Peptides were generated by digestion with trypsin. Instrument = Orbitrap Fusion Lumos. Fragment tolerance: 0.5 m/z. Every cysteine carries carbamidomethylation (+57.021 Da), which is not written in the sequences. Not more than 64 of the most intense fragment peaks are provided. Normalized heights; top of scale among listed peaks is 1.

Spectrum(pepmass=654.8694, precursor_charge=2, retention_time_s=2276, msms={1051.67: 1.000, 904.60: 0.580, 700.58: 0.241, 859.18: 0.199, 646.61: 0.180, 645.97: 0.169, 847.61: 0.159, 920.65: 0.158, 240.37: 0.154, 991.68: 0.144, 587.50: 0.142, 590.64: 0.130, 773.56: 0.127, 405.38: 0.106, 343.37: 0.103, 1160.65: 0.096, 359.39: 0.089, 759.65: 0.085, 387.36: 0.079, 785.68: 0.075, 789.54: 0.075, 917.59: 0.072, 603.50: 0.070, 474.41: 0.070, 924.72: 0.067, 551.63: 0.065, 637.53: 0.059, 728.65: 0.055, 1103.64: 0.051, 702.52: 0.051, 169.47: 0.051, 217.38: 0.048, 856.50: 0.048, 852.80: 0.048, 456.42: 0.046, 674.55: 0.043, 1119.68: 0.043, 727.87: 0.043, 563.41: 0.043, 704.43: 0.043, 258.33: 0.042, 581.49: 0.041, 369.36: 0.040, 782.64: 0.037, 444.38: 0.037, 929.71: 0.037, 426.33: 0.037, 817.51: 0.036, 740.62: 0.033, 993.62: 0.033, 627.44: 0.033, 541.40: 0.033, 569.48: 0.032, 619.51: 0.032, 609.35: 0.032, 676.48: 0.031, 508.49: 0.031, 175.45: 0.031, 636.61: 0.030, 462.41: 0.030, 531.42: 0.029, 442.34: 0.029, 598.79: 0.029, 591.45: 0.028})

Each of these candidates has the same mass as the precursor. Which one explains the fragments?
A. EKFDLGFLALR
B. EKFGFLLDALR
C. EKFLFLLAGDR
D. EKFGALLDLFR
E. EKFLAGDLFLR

The answer is B, EKFGFLLDALR.

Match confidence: very high
Peak assignments: [(240.37, "b2-H2O"), (258.33, "b2"), (359.39, "y3"), (387.36, "b3-H2O"), (405.38, "b3"), (444.38, "b4-H2O"), (456.42, "y4-H2O"), (462.41, "b4"), (474.41, "y4"), (569.48, "y5-H2O"), (587.50, "y5"), (590.64, "y10 2+"), (609.35, "b5"), (645.97, "precursor-H2O 2+"), (700.58, "y6"), (704.43, "b6-H2O"), (817.51, "b7-H2O"), (847.61, "y7"), (904.60, "y8"), (1051.67, "y9")]